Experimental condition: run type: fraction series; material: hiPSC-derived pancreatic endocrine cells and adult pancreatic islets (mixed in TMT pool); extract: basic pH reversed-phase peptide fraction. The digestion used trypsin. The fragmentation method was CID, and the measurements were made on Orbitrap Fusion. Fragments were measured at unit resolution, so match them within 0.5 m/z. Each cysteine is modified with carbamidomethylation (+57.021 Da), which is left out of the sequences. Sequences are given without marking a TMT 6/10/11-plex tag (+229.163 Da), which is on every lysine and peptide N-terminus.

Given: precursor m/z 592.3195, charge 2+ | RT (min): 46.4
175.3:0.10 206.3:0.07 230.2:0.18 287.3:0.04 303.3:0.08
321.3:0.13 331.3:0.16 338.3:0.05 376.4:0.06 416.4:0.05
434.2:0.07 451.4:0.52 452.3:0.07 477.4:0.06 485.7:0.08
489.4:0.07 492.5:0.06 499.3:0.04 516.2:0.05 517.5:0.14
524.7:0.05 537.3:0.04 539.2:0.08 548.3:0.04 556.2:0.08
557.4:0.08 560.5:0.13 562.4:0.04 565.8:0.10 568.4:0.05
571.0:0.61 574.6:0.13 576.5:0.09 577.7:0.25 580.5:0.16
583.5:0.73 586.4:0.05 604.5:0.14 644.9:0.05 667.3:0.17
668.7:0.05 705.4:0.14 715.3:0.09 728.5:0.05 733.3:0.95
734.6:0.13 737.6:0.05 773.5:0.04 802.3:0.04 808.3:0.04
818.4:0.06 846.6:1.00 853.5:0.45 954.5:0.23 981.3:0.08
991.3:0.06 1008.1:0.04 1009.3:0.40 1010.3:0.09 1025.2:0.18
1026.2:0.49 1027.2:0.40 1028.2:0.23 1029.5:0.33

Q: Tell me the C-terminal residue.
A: Arginine [R].

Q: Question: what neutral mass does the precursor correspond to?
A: 1182.624 Da, from (m/z − 1.00728) × 2.

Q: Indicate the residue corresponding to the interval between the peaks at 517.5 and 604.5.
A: The observed gap, 87.0, agrees with the residue mass of serine (S), 87.0.

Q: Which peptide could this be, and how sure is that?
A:
1. TWSELYR	0.99

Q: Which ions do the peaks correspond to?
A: 175.3 [y1] | 338.3 [y2] | 451.4 [y3] | 580.5 [y4] | 667.3 [y5] | 853.5 [y6] | 331.3 [b1] | 517.5 [b2] | 604.5 [b3] | 733.3 [b4] | 846.6 [b5] | 321.3 [y2-NH3] | 562.4 [y4-H2O] | 499.3 [b2-H2O] | 586.4 [b3-H2O] | 303.3 [a1] | 489.4 [a2] | 576.5 [a3] | 583.5 [p-H2O²⁺] | 452.3 [y3 iso1]

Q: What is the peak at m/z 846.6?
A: m/z 846.6 corresponds to b5, i.e. the first 5 residues (TWSEL), charge 1+.